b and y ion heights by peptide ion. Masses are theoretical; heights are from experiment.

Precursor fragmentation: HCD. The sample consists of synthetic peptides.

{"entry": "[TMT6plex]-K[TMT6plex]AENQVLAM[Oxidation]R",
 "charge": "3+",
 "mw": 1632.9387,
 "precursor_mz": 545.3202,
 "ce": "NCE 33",
 "mz": [515.308,564.843,175.119,394.258,621.385,656.903],
 "intensity": [100,75,50,50,50,50],
 "ann": ["b5^2","b6^2","y1","b3^2","b7^2","b8^2"]}

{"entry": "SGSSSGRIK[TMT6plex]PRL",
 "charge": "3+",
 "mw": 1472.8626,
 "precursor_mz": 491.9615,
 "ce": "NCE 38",
 "mz": [145.061,693.923,665.412,621.896,545.314,385.256,232.093,371.760,428.303,132.102,578.380,534.864,619.279],
 "intensity": [100,78,74,46,43,28,26,22,18,15,14,12,10],
 "ann": ["b2","y11^2","y10^2","y9^2","b9^2","y3","b3","y4^2","y5^2","y1","y8^2","y7^2","b7"]}

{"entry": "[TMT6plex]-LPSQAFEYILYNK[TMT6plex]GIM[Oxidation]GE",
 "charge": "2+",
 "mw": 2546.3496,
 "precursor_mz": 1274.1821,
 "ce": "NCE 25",
 "mz": [343.254,1103.059,1013.574,1098.627,993.524,1172.145,1002.546,1156.587,1269.671,1278.693,655.398,726.435,873.503,879.481,1042.085,1165.609,1200.656,1391.777,1554.841],
 "intensity": [100,45,32,32,23,23,18,18,18,18,14,14,14,14,9,9,9,9,5],
 "ann": ["b1","y17^2","b13^2","b15^2","y7","b16^2","b7","y8","y9","b9","b4","b5","b6","y6","b14^2","b8","b17^2","b10","b11"]}

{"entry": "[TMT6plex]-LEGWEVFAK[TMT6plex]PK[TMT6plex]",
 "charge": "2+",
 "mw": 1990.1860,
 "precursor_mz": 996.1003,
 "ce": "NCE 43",
 "mz": [473.328,844.440,472.297,343.254,529.318,943.509,376.276,715.398,1090.577,1161.614,830.586,901.624,1048.692,759.940,524.850,1147.760],
 "intensity": [100,53,38,37,31,27,26,22,14,10,8,8,5,4,3,3],
 "ann": ["y2","b5","b2","b1","b3","b6","y1","b4","b7","b8","y3","y4","y5","b9^2","y5^2","y6"]}

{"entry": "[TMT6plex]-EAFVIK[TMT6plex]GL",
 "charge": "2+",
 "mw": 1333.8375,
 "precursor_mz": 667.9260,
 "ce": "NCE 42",
 "mz": [577.318,676.387,359.213,430.250,546.381,789.471,659.465,758.534,573.868,905.602,976.639,602.379,132.102,330.236],
 "intensity": [100,78,56,52,49,30,29,12,10,9,8,4,2,2],
 "ann": ["b3","b4","b1","b2","y3","b5","y4","y5","b6^2","y6","y7","b7^2","y1","y4^2"]}

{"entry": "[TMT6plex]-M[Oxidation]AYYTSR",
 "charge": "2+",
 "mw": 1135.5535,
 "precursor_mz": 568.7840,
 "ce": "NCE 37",
 "mz": [175.119,760.362,689.325,262.151,526.262,611.306,774.369,377.206,363.199,875.417,962.449],
 "intensity": [100,65,21,20,19,19,15,12,9,6,6],
 "ann": ["y1","y6","y5","y2","y4","b3","b4","b1","y3","b5","b6"]}

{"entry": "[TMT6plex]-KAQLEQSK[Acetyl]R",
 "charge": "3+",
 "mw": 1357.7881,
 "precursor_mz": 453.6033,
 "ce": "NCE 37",
 "mz": [429.302,557.361,560.315,689.358,175.119,432.257,802.442,345.224,279.184,670.445,592.845],
 "intensity": [100,69,56,48,41,36,27,12,6,6,3],
 "ann": ["b2","b3","y4","y5","y1","y3","y6","y2","b3^2","b4","b8^2"]}

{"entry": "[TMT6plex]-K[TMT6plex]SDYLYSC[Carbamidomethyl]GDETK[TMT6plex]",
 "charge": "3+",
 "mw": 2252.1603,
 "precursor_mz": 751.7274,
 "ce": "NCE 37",
 "mz": [395.247,533.321,476.779,1025.477,778.414,606.366,376.276,789.487,614.853,938.445,952.550,721.393,1188.540,1065.635,658.369,824.408,939.453,1228.698,587.428,738.384,766.895,888.929,1301.625,1464.688,294.218,337.734,469.726,1315.730],
 "intensity": [100,42,36,22,21,19,18,17,16,12,12,11,11,9,6,6,4,4,3,2,2,2,2,2,1,1,1,1],
 "ann": ["b3^2","b5^2","b4^2","y7","y5","y3","y1","b3","b6^2","y6","b4","y4","y8","b5","b7^2","b10^2","b12^2","b6","b1","b8^2","b9^2","b11^2","y9","y10","b1^2","b2^2","y6^2","b7"]}

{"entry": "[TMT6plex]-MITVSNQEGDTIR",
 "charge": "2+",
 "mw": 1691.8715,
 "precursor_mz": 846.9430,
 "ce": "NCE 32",
 "mz": [818.400,389.251,361.211,474.295,1219.591,175.119,575.342,674.411,1019.475,1332.675,561.299,1304.635,1118.544,1132.587,761.443,875.486,932.443,1003.544,288.203,504.278,690.342,1405.683,1518.767],
 "intensity": [100,47,43,30,30,27,23,23,23,23,20,17,13,13,10,7,7,7,3,3,3,3,3],
 "ann": ["y7","y3","b1","b2","y11","y1","b3","b4","y9","y12","y5","b10","y10","b8","b5","b6","y8","b7","y2","y4","y6","b11","b12"]}

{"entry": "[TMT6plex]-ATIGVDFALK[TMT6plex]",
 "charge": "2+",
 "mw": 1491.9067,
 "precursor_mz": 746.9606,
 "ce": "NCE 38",
 "mz": [376.276,402.255,786.456,707.465,301.207,978.582,572.361,489.360,515.339,822.492,560.397,1004.561,671.429,933.524,1192.714,1117.646,1091.666,921.561],
 "intensity": [100,89,89,73,59,49,47,45,45,36,33,32,27,25,19,18,12,10],
 "ann": ["y1","b2","b6","y4","b1","y7","b4","y2","b3","y5","y3","b8","b5","b7","y9","b9","y8","y6"]}